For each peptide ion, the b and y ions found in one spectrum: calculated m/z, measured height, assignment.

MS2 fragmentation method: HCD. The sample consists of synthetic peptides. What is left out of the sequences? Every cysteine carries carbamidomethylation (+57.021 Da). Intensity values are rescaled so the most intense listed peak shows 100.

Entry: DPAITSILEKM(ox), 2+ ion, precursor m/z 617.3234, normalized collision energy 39
    166.053(14) = y1+
    213.087(43) = b2+
    284.124(100) = b3+
    294.148(33) = y2+
    397.208(7) = b4+
    423.191(16) = y3+
    498.256(3) = b5+
    536.275(12) = y4+
    649.359(4) = y5+
    736.391(8) = y6+
    811.456(1) = b8+
    837.439(19) = y7+
    950.523(6) = y8+
    1021.560(3) = y9+

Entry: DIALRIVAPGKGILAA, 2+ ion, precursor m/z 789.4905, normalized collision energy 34
    161.092(4) = y2+
    229.118(13) = b2+
    274.176(4) = y3+
    300.155(11) = b3+
    413.239(1) = b4+
    426.769(1) = b8++
    569.341(9) = b5+
    572.377(2) = y6+
    596.364(56) = b12++
    652.906(21) = b13++
    682.425(6) = b6+
    709.448(7) = b14++
    726.451(14) = y8+
    731.977(4) = y15++
    744.967(4) = b15++
    781.493(40) = b7+
    797.488(6) = y9+
    852.530(100) = b8+
    896.556(1) = y10+
    1006.604(12) = b10+
    1134.699(10) = b11+
    1191.721(4) = b12+
    1304.805(2) = b13+

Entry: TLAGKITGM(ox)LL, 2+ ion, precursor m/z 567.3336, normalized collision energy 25
    132.102(4) = y1+
    215.139(49) = b2+
    245.186(14) = y2+
    286.176(7) = b3+
    343.198(1) = b4+
    392.221(1) = y3+
    445.244(21) = b9++
    449.243(2) = y4+
    460.268(3) = y9++
    471.293(3) = b5+
    501.786(10) = b10++
    516.810(3) = y10++
    550.291(4) = y5+
    584.377(5) = b6+
    663.375(2) = y6+
    685.424(6) = b7+
    742.446(1) = b8+
    791.470(1) = y7+
    848.491(20) = y8+
    889.481(31) = b9+
    919.528(100) = y9+
    1002.565(9) = b10+
    1032.612(1) = y10+

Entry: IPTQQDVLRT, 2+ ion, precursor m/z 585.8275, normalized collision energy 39
    120.066(3) = y1+
    211.144(21) = b2+
    276.167(25) = y2+
    312.192(5) = b3+
    366.206(1) = y6++
    389.251(32) = y3+
    430.235(4) = y7++
    440.250(2) = b4+
    480.759(3) = y8++
    488.319(68) = y4+
    529.285(41) = y9++
    568.309(2) = b5+
    603.346(50) = y5+
    683.336(2) = b6+
    731.405(69) = y6+
    782.404(2) = b7+
    859.463(75) = y7+
    960.511(100) = y8+
    1057.564(33) = y9+

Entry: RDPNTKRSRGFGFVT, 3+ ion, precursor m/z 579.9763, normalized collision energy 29
    120.066(18) = y1+
    219.134(8) = y2+
    272.135(67) = b2+
    434.741(6) = b7++
    483.231(2) = b4+
    556.308(5) = b9++
    577.825(4) = y10++
    584.818(1) = b10++
    627.314(1) = y6+
    628.349(2) = y11++
    686.863(2) = b12++
    712.374(2) = b6+
    733.897(100) = y13++
    760.397(4) = b13++
    783.415(2) = y7+
    791.410(5) = y14++
    809.932(2) = b14++
    870.447(3) = y8+

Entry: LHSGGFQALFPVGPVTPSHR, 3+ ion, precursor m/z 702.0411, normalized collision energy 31
    175.119(16) = y1+
    248.635(4) = y4++
    251.150(16) = b2+
    300.150(6) = b6++
    338.182(4) = b3+
    364.180(22) = b7++
    397.219(17) = y7++
    399.698(41) = b8++
    425.730(31) = y8++
    456.240(13) = b9++
    475.264(6) = y9++
    496.263(33) = y4+
    523.791(69) = y10++
    529.775(5) = b10++
    578.301(2) = b11++
    597.310(44) = y5+
    597.325(44) = y11++
    599.294(6) = b6+
    696.379(11) = y6+
    727.352(17) = b7+
    793.432(57) = y7+
    798.389(70) = b8+
    850.453(90) = y8+
    911.473(67) = b9+
    949.521(21) = y9+
    1046.574(100) = y10+
    1058.542(47) = b10+
    1193.643(13) = y11+
    1254.663(4) = b12+

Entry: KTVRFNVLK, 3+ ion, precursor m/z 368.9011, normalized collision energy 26
    147.113(25) = y1+
    230.150(1) = b2+
    243.163(1) = b4++
    260.197(9) = y2+
    310.692(1) = y5++
    316.698(1) = b5++
    329.218(1) = b3+
    359.265(1) = y3+
    373.719(5) = b6++
    388.742(2) = y6++
    423.253(10) = b7++
    438.277(18) = y7++
    473.308(1) = y4+
    479.795(6) = b8++
    485.319(1) = b4+
    488.801(100) = y8++
    620.377(1) = y5+
    746.431(2) = b6+
    776.478(1) = y6+
    845.499(4) = b7+
    875.546(1) = y7+

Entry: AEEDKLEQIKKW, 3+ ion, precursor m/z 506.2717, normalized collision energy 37
    201.087(82) = b2+
    205.097(36) = y1+
    287.689(2) = y4++
    330.130(3) = b3+
    333.192(100) = y2+
    351.719(2) = y5++
    416.240(3) = y6++
    445.157(4) = b4+
    461.287(50) = y3+
    472.782(7) = y7++
    536.829(22) = y8++
    573.251(3) = b5+
    574.371(16) = y4+
    594.343(27) = y9++
    656.859(1) = b11++
    658.864(30) = y10++
    686.336(5) = b6+
    702.430(13) = y5+
    723.385(15) = y11++
    815.378(6) = b7+
    831.472(25) = y6+
    943.437(3) = b8+
    944.556(17) = y7+
    1056.521(1) = b9+
    1072.651(3) = y8+
    1187.678(1) = y9+

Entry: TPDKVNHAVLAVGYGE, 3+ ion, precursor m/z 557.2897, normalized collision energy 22
    148.060(41) = y1+
    199.108(1) = b2+
    205.082(100) = y2+
    314.135(1) = b3+
    368.145(11) = y3+
    396.704(1) = b7++
    425.167(6) = y4+
    432.222(4) = b8++
    442.230(1) = b4+
    481.756(5) = b9++
    508.264(4) = y10++
    538.298(10) = b10++
    541.298(1) = b5+
    573.817(27) = b11++
    623.351(26) = b12++
    651.862(69) = b13++
    655.341(1) = b6+
    708.356(1) = y7+
    733.394(38) = b14++
    761.904(21) = b15++
    792.400(1) = b7+
    863.437(1) = b8+
    962.505(1) = b9+
    1075.589(1) = b10+
    1146.627(1) = b11+
    1302.716(1) = b13+

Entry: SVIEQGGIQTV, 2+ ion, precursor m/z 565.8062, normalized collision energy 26
    118.086(32) = y1+
    187.108(54) = b2+
    219.134(100) = y2+
    300.192(30) = b3+
    347.193(16) = y3+
    429.234(20) = b4+
    557.293(32) = b5+
    574.320(10) = y6+
    671.336(16) = b7+
    702.378(12) = y7+
    784.420(22) = b8+
    831.421(7) = y8+
    912.479(21) = b9+
    1013.526(12) = b10+

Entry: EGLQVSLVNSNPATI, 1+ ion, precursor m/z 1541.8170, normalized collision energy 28
    401.239(62) = y4+
    428.214(17) = b4+
    527.282(35) = b5+
    614.314(29) = b6+
    716.357(26) = y7+
    727.398(49) = b7+
    815.426(25) = y8+
    826.467(100) = b8+
    940.510(28) = b9+
    1027.542(33) = b10+
    1141.585(69) = b11+

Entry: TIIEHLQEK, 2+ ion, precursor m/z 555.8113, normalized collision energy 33
    147.113(10) = y1+
    215.139(74) = b2+
    259.153(1) = y4++
    276.155(9) = y2+
    327.682(15) = y5++
    328.223(6) = b3+
    392.203(7) = y6++
    404.214(20) = y3+
    448.745(42) = y7++
    457.266(3) = b4+
    505.287(11) = y8++
    517.298(33) = y4+
    594.325(8) = b5+
    654.357(54) = y5+
    707.409(5) = b6+
    783.400(52) = y6+
    835.467(4) = b7+
    896.484(100) = y7+
    964.510(2) = b8+
    1009.568(2) = y8+

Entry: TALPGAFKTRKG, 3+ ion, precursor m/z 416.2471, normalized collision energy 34
    173.092(26) = b2+
    204.134(2) = y2+
    286.176(1) = b3+
    295.193(2) = y5++
    360.235(2) = y3+
    368.727(4) = y6++
    404.245(7) = y7++
    432.756(22) = y8++
    461.283(13) = y4+
    481.283(100) = y9++
    537.825(10) = y10++
    573.343(1) = y11++
    589.378(16) = y5+
    736.446(14) = y6+
    807.484(8) = y7+
    864.505(25) = y8+
    961.558(10) = y9+

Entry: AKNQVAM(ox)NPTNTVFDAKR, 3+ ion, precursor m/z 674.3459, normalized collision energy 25
    175.119(14) = y1+
    200.139(33) = b2+
    245.143(1) = y4++
    303.214(3) = y2+
    306.677(1) = b6++
    314.182(8) = b3+
    318.677(10) = y5++
    368.211(8) = y6++
    374.251(17) = y3+
    380.195(3) = b7++
    418.735(8) = y7++
    437.216(9) = b8++
    442.241(9) = b4+
    475.756(13) = y8++
    485.742(3) = b9++
    489.278(16) = y4+
    526.280(2) = y9++
    536.266(12) = b10++
    541.309(27) = b5+
    574.807(45) = y10++
    593.288(9) = b11++
    612.346(10) = b6+
    631.828(14) = y11++
    636.346(100) = y5+
    643.812(26) = b12++
    693.346(6) = b13++
    705.346(10) = y12++
    735.415(35) = y6+
    740.864(35) = y13++
    759.382(11) = b7+
    790.398(15) = y14++
    836.462(30) = y7+
    854.428(7) = y15++
    873.425(28) = b8+
    911.449(27) = y16++
    950.505(45) = y8+
    1051.553(8) = y9+
    1071.525(4) = b10+
    1148.606(10) = y10+
    1185.568(2) = b11+
    1262.649(3) = y11+
    1286.616(1) = b12+
    1480.721(1) = y13+